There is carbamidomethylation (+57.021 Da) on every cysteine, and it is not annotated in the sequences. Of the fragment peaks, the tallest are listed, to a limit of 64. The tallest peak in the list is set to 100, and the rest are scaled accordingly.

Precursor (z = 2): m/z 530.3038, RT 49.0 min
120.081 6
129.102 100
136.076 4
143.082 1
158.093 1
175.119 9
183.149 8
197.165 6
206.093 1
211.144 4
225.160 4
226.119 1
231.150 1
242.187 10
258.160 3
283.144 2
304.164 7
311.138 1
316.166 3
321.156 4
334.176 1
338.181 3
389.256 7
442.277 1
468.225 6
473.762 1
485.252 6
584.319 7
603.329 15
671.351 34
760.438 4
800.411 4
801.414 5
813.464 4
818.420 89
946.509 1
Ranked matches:
1. LKFSVFYR: 99%
Mods: none
Elemental formula: C53H78N12O11
Share of listed intensity explained: 56%
Backbone bonds with an ion: 7 of 7
Fragment matches: y6 at 818.420, y5 at 671.351, b2 at 242.187, y1 at 175.119, y4 at 584.319, b3 at 389.256, y3-NH3 at 468.225, Imm-F at 120.081, y3 at 485.252, y2-NH3 at 321.156, Imm-Y at 136.076, y6-H2O at 800.411, b2-NH3 at 225.160, y2 at 338.181, internal FSV-H2O at 316.166, internal FY-CO at 283.144, y7++ at 473.762, y1-NH3 at 158.093, internal FSV at 334.176, y7 at 946.509, internal FY at 311.138

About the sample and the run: In terms of species, the sample is from Homo sapiens. Tandem mass spectra were obtained by HCD.